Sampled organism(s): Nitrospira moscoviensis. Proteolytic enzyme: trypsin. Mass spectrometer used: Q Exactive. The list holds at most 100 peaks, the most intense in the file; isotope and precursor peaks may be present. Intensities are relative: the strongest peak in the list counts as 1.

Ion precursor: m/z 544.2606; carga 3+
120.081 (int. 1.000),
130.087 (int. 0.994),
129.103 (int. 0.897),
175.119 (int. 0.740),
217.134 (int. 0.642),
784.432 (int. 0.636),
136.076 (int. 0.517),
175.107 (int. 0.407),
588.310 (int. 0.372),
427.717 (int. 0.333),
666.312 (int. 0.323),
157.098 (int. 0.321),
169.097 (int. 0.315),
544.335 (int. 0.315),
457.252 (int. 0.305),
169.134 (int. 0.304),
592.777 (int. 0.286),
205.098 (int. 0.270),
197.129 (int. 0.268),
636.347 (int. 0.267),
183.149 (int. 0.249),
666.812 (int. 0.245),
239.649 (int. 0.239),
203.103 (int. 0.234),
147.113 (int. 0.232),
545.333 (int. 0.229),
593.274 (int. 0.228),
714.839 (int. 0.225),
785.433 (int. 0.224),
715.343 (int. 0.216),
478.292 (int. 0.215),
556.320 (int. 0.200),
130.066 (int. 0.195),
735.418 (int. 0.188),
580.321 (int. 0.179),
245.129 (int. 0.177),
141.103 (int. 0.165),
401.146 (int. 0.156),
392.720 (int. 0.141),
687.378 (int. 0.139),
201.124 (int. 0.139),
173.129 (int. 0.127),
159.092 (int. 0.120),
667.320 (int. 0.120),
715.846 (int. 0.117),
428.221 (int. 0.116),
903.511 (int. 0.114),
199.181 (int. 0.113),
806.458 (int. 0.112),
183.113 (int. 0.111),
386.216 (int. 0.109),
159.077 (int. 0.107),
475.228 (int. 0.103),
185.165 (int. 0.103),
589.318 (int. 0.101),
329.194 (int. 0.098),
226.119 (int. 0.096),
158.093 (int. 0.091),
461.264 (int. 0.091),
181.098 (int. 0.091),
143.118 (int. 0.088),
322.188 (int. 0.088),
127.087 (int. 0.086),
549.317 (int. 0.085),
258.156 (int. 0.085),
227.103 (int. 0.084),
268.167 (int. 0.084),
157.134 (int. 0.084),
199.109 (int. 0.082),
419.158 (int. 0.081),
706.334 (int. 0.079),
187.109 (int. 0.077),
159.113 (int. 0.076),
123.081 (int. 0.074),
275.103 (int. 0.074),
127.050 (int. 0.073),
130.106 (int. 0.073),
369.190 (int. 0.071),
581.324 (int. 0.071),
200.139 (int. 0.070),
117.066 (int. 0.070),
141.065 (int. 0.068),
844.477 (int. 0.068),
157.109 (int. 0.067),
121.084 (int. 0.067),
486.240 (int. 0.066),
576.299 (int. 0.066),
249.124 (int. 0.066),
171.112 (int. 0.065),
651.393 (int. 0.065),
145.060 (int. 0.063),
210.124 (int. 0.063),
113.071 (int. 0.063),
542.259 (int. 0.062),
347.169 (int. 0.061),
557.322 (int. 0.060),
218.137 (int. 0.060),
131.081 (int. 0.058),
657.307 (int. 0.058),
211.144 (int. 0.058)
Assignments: F immonium = 120.081; F immonium M+1 = 121.084; y1-H2O = 157.109; y1-NH3 = 158.093; a2 = 175.107; y1 = 175.119; b2 = 203.103; y3++ = 239.649; y6++ = 427.717; y6++ M+1 = 428.221; y3-NH3 = 461.264; y3 = 478.292; y8++ = 542.259; y9++ = 592.777; y9++ M+1 = 593.274; y10-H2O++ = 657.307; y10++ = 666.312; y10++ M+1 = 666.812; y11++ = 714.839; y11++ M+1 = 715.343; y11++ M+2 = 715.846
Matches:
1. TTPFTNDNFDFRR, confident
Elemental formula: C72H103N21O23 | Precursor mass error: +3.9 ppm | Matched intensity: 29% | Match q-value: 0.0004 | Protein match: Iron(III) dicitrate transport protein FecA (fecA, A0A0K2G9R9) | Residues: 330-342 | Observed mass: 1629.760 Da